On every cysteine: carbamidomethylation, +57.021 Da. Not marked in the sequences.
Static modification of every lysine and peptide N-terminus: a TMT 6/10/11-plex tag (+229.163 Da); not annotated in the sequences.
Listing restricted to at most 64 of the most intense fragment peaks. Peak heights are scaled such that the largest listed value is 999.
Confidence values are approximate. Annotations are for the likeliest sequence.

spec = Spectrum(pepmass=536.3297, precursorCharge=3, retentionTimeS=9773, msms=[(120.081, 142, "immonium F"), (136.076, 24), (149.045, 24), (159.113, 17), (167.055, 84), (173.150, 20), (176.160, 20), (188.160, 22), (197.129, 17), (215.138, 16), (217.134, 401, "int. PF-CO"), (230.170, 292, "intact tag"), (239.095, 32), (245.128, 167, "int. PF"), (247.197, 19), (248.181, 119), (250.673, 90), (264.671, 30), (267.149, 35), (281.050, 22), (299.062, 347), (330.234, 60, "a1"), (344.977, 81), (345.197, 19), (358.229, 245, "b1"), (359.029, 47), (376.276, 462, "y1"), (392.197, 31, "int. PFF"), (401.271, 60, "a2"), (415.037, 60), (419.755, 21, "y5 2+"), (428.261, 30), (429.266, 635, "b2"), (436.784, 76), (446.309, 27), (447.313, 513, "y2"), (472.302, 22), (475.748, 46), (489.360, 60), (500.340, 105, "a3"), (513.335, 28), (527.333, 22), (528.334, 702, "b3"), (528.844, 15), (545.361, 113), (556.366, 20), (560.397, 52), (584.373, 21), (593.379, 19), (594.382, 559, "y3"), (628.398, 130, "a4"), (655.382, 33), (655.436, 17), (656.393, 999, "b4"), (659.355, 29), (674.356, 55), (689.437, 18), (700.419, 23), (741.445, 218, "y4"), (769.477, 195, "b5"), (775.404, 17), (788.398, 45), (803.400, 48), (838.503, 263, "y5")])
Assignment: QAVQIPFFAK
Confidence: 99%
Modified residues: only the fixed ones; Calculated mass: 1605.9648 Da; Precursor mass error: +1.5 ppm; Share of listed intensity explained: 76%; From protein: Dihydropyrimidine dehydrogenase [NADP(+)] (DPYD, Q12882); Position in protein: 700-709; Taxon: Homo sapiens
Probable second peptide in the scan: DLSEELEALK/3 at m/z 535.64, with 489.360 -> y2; 560.397 -> y3; 674.356 -> b4; 689.437 -> y4; 803.400 -> b5

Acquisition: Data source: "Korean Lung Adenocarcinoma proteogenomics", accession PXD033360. Biological source: Homo sapiens. Conditions of this sample: material: lung tissue; clinical group: never-smoker lung adenocarcinoma without EGFR or ALK alteration; extract: tryptic peptides, high-pH reversed-phase fraction, global proteome; fraction: 2. The protease here was trypsin. Spectra were acquired by HCD fragmentation; the instrument was Q Exactive.